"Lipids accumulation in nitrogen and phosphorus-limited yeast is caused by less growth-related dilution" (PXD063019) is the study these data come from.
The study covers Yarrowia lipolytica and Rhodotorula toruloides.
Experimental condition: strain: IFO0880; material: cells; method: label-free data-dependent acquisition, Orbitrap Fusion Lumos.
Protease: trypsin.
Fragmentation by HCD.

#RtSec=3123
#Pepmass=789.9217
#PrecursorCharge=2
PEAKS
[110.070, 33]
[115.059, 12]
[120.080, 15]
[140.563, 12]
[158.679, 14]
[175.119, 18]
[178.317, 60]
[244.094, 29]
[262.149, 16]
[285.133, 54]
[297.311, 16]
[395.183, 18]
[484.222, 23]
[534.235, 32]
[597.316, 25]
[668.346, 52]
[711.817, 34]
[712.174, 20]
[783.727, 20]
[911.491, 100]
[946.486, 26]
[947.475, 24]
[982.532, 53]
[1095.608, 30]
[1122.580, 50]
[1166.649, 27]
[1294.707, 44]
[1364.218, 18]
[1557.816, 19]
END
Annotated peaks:
911.49 y(9)
285.13 b(2)
982.53 y(10)
668.35 b(6)
1294.71 y(13)
110.07 immonium H
1095.61 y(11)
1166.65 y(12)
597.32 b(5)
484.22 b(4)
175.12 y(1)
395.18 b(3)-H2O
262.15 y(2)
120.08 immonium F
Best candidate: HFQALAPEPAALASR
Reliability: 99%
Monoisotopic mass: 1577.8314 Da; Backbone bonds with an ion: 7 of 14; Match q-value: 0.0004; Protein's organism: Rhodotorula toruloides; Neutral mass: 1577.829 Da; Residues whose order the peaks leave open: H1-F2, P7-A13